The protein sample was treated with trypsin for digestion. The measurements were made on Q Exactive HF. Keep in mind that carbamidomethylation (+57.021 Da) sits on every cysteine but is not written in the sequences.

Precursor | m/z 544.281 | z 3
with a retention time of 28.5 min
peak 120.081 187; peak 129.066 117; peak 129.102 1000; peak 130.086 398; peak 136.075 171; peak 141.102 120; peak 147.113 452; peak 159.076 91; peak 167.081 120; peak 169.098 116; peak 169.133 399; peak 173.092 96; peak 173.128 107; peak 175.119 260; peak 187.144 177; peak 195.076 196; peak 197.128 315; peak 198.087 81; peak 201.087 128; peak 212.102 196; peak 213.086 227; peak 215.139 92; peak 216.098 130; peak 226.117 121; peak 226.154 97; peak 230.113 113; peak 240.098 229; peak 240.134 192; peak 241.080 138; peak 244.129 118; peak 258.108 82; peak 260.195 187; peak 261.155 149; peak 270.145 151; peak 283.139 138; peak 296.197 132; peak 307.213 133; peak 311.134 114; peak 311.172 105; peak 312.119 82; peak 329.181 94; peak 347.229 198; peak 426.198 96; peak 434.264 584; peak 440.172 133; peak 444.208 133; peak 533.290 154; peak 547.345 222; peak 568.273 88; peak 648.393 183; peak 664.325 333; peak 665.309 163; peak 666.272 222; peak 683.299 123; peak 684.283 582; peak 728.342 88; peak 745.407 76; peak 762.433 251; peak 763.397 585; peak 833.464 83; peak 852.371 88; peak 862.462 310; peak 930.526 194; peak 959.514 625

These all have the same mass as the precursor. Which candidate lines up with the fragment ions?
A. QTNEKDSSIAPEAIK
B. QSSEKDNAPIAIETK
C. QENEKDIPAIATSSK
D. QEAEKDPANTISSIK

Result: D, QEAEKDPANTISSIK. The b and y ions that match come to 3 for A, 2 for B, 2 for C and 10 for D.

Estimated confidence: very strong, 99%
Ions assigned: [(129.102, "y1-H2O"), (130.086, "y1-NH3"), (147.113, "y1"), (230.113, "a2"), (240.098, "b2-H2O"), (241.080, "b2-NH3"), (258.108, "b2"), (260.195, "y2"), (283.139, "internal-PAN"), (311.134, "b3-H2O"), (311.172, "internal-AEK-H2O"), (312.119, "b3-NH3"), (329.181, "internal-AEK"), (347.229, "y3"), (426.198, "b8-H2O^2"), (434.264, "y4"), (440.172, "b4-H2O"), (444.208, "internal-AEKD"), (547.345, "y5"), (568.273, "b5-H2O"), (648.393, "y6"), (683.299, "b6-H2O"), (684.283, "b6-NH3"), (745.407, "y7-NH3"), (762.433, "y7"), (833.464, "y8"), (852.371, "b8-NH3"), (930.526, "y9")]